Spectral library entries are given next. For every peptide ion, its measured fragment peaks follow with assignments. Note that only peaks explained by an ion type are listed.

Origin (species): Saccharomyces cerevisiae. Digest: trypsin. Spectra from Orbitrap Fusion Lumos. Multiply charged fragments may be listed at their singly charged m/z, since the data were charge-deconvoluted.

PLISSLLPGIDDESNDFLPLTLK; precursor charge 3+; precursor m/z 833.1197
183.15: 15 a2
211.14: 26 b2
245.08: 16 int(DE)
260.20: 6 y2
268.17: 7 int(LPG)
270.15: 8 int(ISS-H2O)
288.16: 7 int(ISS)
294.18: 8 int(PLT-H2O)
312.19: 9 int(PLT)
324.23: 17 b3
361.25: 13 y3
383.19: 20 int(PGID)
393.25: 7 b4-H2O
401.24: 7 int(LISS)
407.27: 9 y7-H2O++
411.26: 6 b4
480.28: 10 b5-H2O
498.22: 22 int(PGIDD)
498.29: 15 b5
553.37: 6 y5-H2O
571.38: 100 y5
583.38: 7 a6
593.37: 29 b6-H2O
611.38: 42 b6
627.26: 7 int(PGIDDE)
684.47: 17 y6
696.47: 12 a7
706.45: 7 b7-H2O
724.46: 30 b7
878.54: 8 b9
946.56: 15 y8
1060.61: 22 y9
1147.64: 30 y10
1276.68: 6 y11
1332.71: 6 b13-H2O
1391.72: 7 y12
1506.74: 12 y13
1755.88: 12 y16-H2O
1773.89: 37 y16
P(correct): 99%